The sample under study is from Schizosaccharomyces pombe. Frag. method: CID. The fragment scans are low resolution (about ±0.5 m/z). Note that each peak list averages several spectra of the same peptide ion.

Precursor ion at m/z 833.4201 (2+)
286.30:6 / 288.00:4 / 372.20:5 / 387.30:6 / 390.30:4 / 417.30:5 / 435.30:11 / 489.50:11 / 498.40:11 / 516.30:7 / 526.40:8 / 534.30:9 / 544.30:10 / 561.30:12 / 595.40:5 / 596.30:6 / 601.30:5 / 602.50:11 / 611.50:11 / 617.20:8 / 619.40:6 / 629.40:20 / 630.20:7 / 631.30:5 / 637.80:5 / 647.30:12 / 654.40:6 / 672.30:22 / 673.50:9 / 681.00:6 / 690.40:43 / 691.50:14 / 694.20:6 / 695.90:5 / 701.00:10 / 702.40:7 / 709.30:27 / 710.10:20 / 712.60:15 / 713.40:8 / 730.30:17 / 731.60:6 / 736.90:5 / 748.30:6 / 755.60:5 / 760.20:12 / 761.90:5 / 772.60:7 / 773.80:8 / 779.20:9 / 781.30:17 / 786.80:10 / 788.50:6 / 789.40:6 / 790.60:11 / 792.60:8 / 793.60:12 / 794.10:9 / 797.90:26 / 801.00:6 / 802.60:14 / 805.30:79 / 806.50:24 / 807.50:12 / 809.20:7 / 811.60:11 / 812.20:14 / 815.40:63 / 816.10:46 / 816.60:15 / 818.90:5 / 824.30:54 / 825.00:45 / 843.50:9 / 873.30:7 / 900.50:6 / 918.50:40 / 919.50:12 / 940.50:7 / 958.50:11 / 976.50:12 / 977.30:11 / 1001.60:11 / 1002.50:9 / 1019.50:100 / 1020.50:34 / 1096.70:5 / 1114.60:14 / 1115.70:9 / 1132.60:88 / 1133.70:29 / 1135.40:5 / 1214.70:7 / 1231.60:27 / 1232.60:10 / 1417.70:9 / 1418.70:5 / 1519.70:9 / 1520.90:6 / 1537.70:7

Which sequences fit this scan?
FTGEVLTIDENGKDK
P(correct): 99%

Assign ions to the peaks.
288.00	b3-H2O
372.20	y3-H2O
390.30	y3
417.30	b4-H2O
435.30	b4
516.30	b5-H2O
534.30	b5
544.30	y5-NH3
561.30	y5
619.40	a6
629.40	b6-H2O
647.30	b6
672.30	y6-H2O
681.00	y12^2
690.40	y6
691.50	y6+i
709.30	y13^2
730.30	b7-H2O
748.30	b7
805.30	y7
824.30	precursor-H2O^2
843.50	b8-H2O
900.50	y8-H2O
918.50	y8
919.50	y8+i
958.50	b9-H2O
976.50	b9
1019.50	y9
1020.50	y9+i
1114.60	y10-H2O
1115.70	y10-H2O+i
1132.60	y10
1133.70	y10+i
1214.70	y11-NH3
1231.60	y11
1232.60	y11+i
1417.70	y13
1418.70	y13+i
1519.70	b14

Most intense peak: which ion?
mz=1019.50; ion=y9; description=the last 9 residues (TIDENGKDK), charge 1+

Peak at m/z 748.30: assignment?
m/z 748.30, ion b7, the first 7 residues (FTGEVLT), charge 1+.

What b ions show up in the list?
b4, b5, b6, b7, b9 and b14.

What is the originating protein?
Probable succinate dehydrogenase [ubiquinone] flavoprotein subunit, mitochondrial (sdh1, Q9UTJ7), residues 410 to 424.